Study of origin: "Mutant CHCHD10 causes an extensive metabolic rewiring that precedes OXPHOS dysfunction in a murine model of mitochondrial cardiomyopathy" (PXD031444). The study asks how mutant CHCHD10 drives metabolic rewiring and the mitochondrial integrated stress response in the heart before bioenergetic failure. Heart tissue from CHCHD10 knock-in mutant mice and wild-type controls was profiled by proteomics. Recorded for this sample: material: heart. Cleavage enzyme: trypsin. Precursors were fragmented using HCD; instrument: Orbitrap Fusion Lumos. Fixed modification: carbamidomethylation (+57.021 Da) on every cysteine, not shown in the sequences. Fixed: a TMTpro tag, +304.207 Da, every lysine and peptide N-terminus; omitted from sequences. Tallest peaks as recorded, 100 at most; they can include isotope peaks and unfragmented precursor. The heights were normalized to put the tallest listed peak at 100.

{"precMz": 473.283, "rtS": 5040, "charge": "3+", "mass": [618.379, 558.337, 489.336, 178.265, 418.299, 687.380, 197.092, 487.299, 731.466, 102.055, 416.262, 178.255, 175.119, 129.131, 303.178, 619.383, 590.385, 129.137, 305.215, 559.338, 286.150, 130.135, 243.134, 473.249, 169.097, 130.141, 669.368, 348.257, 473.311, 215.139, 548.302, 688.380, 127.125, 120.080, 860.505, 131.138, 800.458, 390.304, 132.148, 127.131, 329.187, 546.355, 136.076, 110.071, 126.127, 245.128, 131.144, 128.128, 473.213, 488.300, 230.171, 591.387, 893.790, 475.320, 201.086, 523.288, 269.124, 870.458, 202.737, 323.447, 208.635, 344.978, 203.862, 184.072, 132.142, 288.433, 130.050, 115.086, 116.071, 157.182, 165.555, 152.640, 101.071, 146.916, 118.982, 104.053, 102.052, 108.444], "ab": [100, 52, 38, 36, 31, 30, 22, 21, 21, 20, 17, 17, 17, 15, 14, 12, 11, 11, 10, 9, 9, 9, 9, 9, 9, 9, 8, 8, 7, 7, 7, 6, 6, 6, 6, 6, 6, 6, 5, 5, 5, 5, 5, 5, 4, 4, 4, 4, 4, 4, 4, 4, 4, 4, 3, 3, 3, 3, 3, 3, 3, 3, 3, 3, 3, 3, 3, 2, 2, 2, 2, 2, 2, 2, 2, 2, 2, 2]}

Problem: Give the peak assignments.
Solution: immonium Q at 101.07; immonium E at 102.06; tag reporter at 126.13; tag reporter at 127.13; tag reporter at 127.13; tag reporter at 128.13; tag reporter at 129.13; tag reporter at 129.14; tag reporter at 130.14; tag reporter at 130.14; tag reporter at 131.14; tag reporter at 131.14; tag reporter at 132.14; tag reporter at 132.15; y(1) at 175.12; internal AE at 201.09; y(3)(2+) at 208.64; internal EL-CO at 215.14; internal EL at 243.13; y(2)-NH3 at 286.15; y(2) at 303.18; cleaved tag at 305.22; a(1) at 390.30; y(3) at 416.26; b(1) at 418.30; y(4) at 487.30; y(4) iso1 at 488.30; b(2) at 489.34; y(5) at 558.34; y(5) iso1 at 559.34; a(3) at 590.39; a(3) iso1 at 591.39; b(3) at 618.38; b(3) iso1 at 619.38; y(6)-H2O at 669.37; y(6) at 687.38; y(6) iso1 at 688.38; b(4) at 731.47; y(7) at 800.46; b(5) at 860.51

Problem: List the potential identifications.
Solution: LAELEAALQR - 0.99

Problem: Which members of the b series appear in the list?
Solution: b1, b2, b3, b4 and b5.